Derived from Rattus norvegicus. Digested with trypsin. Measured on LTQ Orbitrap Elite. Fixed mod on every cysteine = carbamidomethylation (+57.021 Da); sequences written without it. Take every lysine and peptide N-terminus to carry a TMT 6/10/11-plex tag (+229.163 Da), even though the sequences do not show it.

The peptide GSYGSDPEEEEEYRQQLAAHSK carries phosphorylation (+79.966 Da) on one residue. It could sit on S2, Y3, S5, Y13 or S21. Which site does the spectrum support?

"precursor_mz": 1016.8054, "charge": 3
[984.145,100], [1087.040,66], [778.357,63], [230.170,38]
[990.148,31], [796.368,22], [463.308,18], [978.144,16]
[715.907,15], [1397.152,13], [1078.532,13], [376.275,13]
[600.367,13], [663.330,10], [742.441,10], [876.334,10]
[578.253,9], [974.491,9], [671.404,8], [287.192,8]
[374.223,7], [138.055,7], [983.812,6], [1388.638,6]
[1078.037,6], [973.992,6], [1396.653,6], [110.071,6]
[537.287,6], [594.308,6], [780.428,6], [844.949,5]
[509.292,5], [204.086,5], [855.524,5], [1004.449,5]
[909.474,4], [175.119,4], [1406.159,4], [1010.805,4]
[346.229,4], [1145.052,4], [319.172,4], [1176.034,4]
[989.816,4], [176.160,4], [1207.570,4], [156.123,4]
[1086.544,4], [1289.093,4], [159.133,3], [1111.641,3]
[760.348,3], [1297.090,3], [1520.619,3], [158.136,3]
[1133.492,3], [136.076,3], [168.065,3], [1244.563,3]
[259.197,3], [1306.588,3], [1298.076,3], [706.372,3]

S5 fits b3+ at 537.287 and b4+ at 594.308; the alternative, Y3, fails to. Evidence: b2+ at 374.223, b3+ at 537.287 and b4+ at 594.308. Fits S5. Does not fit S2. y10++ at 715.907, b6+ at 876.334 and y16++ at 1087.040 will fit S5 but will not fit Y13. The modification is placed on S5, which gives GSYGS[Phospho]DPEEEEEYRQQLAAHSK.

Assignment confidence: 99%
Explained peaks: 110.071: imm H, 136.076: imm Y, 230.170: tag ion, 259.197: a1+, 287.192: b1+, 346.229: a2+, 374.223: b2+, 376.275: y1+, 463.308: y2+, 509.292: a3+, 537.287: b3+, 578.253: int(EEYR), 594.308: b4+, 600.367: y3+, 663.330: b5-H3PO4+, 671.404: y4+, 715.907: y10++, 742.441: y5+, 778.357: b6-H3PO4+, 780.428: y11++, 844.949: y12++, 855.524: y6+, 876.334: b6+, 909.474: y13++, 973.992: y14++, 974.491: y14++ M+1, 984.145: parent-H3PO4+++, 1004.449: b8-H3PO4+, 1010.805: parent-H2O+++, 1078.037: y16-H2O++, 1078.532: y16-NH3++, 1087.040: y16++, 1111.641: y8+, 1133.492: b9-H3PO4+, 1176.034: b19-H3PO4++, 1207.570: y19-H3PO4++, 1244.563: b20-H3PO4++, 1520.619: b12-H3PO4+